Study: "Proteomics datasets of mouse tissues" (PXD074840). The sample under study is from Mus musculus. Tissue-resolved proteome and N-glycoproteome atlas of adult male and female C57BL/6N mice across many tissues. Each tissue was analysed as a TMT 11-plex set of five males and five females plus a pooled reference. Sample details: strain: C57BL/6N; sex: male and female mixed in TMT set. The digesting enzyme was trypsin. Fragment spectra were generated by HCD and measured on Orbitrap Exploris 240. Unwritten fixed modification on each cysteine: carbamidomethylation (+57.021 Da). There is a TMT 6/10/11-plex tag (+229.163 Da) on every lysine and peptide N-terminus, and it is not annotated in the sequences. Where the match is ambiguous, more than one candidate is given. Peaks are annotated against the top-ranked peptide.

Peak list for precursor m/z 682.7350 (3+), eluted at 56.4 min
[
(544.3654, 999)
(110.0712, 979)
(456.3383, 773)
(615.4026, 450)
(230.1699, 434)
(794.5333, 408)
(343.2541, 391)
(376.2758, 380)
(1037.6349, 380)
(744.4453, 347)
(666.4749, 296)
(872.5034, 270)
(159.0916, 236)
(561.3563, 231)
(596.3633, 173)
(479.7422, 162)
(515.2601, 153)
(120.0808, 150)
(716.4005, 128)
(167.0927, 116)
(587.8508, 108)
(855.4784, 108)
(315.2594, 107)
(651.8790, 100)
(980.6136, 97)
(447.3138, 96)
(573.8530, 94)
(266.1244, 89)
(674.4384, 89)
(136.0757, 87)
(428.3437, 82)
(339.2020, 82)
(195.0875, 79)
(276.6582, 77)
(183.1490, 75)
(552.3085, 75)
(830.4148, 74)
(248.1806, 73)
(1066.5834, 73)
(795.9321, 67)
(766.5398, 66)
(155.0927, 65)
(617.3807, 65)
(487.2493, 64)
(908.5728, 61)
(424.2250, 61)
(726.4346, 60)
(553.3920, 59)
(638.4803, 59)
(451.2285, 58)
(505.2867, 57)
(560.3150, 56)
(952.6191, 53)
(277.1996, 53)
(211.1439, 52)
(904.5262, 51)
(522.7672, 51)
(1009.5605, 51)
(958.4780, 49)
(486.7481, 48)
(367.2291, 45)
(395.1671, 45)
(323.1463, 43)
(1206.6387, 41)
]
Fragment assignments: 544.3654 y3 | 110.0712 imm. H | 456.3383 b2 | 615.4026 y4 | 230.1699 intact tag | 794.5333 b5 | 343.2541 b1 | 376.2758 y1 | 1037.6349 b7 | 744.4453 y5 | 666.4749 b4 | 872.5034 y6 | 159.0916 imm. W | 716.4005 b10++ | 167.0927 internal GH-CO | 587.8508 b8++ | 855.4784 y6-NH3 | 315.2594 a1 | 651.8790 b9++ | 980.6136 b6 | 447.3138 y2 | 266.1244 internal HQ | 428.3437 a2 | 339.2020 internal PIQ | 195.0875 internal GH | 183.1490 internal IP-CO | 1066.5834 y8 | 795.9321 y12++ | 766.5398 a5 | 726.4346 y5-H2O | 553.3920 b3 | 638.4803 a4 | 505.2867 y7++ | 952.6191 a6 | 211.1439 internal IP | 1009.5605 y7 | 395.1671 internal HQE | 323.1463 internal GHQ
Ranked matches:
1) LIPIQWGHQEAPAK	99%
PTMs: only the fixed ones
Formula: C90[13C]8H154N22[15N]2O23
Explained intensity: 79%
Cleavages seen: 13 of 13
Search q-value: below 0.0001
Species: Mus musculus
Residues the ladder does not order: none